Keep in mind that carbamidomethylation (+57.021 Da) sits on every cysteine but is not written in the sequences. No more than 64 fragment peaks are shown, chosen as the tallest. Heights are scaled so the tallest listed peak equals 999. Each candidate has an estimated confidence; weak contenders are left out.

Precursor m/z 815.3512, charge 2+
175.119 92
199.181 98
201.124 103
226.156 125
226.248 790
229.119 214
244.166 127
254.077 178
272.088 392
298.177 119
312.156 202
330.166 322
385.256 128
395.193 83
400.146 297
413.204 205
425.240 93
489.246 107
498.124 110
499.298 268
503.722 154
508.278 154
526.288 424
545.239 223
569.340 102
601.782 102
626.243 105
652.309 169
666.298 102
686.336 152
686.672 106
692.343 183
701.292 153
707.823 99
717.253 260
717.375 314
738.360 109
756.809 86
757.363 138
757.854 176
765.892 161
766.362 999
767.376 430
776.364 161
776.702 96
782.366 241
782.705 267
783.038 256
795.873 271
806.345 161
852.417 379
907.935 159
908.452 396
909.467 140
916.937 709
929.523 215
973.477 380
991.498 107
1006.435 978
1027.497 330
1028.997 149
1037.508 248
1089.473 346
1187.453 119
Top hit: IDTLT(ph)PQDS(ph)PQRV
Assignment confidence: confident, 99%
Also possible: none found
Mods: phosphorylation on T5 and phosphorylation on S9; Chemical formula: C62H106N18O29P2; Precursor error: +1.8 ppm; Bonds covered: 7 of 12; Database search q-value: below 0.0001; Residues whose order the peaks leave open: I1-D2, P6-D8, P10-R12
Peak labels: {"parent-H3PO4++": 766.362, "y8": 1006.435, "b5-H3PO4": 526.288, "y8-H3PO4": 908.452, "y9-H3PO4": 1089.473, "b3": 330.166, "y4": 499.298, "y9-H3PO4++": 545.239, "b2": 229.119, "b3-H2O": 312.156, "y11-H3PO4++": 652.309, "parent-H2O++": 806.345, "y8++": 503.722, "y11++": 701.292, "y9": 1187.453, "a2": 201.124, "y10-H3PO4++": 601.782, "y5": 666.298, "b12-H3PO4++": 707.823, "b4-H2O": 425.240, "b12++": 756.809}

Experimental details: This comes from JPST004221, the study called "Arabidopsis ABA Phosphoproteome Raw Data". Organism: Arabidopsis thaliana. Conditions of this sample: strain: Col-0; genotype: wild type; material: root; treatment: abscisic acid (ABA); dose: 50 µM; time: 0 min; extract: phosphopeptide enrichment (HAMMOC). Cleaved with trypsin. Instrument used: Q Exactive. Fragmentation used: HCD.